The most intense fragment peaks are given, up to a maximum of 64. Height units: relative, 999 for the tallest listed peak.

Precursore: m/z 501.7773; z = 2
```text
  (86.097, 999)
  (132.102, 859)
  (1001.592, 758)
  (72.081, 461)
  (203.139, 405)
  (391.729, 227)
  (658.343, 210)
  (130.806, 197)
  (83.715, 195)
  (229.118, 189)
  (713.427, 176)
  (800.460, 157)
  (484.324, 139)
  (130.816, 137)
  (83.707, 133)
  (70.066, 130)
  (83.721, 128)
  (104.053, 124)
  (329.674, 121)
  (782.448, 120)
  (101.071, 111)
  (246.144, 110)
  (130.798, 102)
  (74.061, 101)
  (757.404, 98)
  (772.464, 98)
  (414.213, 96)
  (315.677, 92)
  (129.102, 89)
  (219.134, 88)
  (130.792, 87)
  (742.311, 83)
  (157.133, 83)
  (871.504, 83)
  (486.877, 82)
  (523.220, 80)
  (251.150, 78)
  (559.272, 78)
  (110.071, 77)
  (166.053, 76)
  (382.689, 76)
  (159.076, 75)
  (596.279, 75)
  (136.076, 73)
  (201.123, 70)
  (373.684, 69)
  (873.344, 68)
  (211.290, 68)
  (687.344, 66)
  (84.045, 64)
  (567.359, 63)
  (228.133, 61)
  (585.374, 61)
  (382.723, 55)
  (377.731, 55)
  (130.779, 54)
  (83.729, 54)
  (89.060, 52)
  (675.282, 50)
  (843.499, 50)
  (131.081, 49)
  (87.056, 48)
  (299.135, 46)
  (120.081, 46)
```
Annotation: 132.102 -> y1, 246.144 -> y2, 559.272 -> b5, 658.343 -> b6, 329.674 -> b6 2+, 757.404 -> b7, 228.133 -> y2-H2O, 229.118 -> y2-NH3, 72.081 -> V immonium, 86.097 -> L/I immonium, 87.056 -> N immonium, 110.071 -> H immonium
Assignment: GHHLNVVNL
Reliability: secure
Calculated mass: 1001.5407 Da | Mass error: -0.6 ppm | Intensity explained: 36% | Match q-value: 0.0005 | Order not fixed by the main ion series: G1-N5

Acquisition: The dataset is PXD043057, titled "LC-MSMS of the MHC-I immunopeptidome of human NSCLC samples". The analysed material came from Homo sapiens. Conditions of this sample: material: lung tumor tissue; clinical group: non-small cell lung carcinoma; extract: MHC class I immunoprecipitation (W6/32), eluted peptides. Was there a digestion step? No, the peptides were measured without protease treatment. Instrument = orbitrap.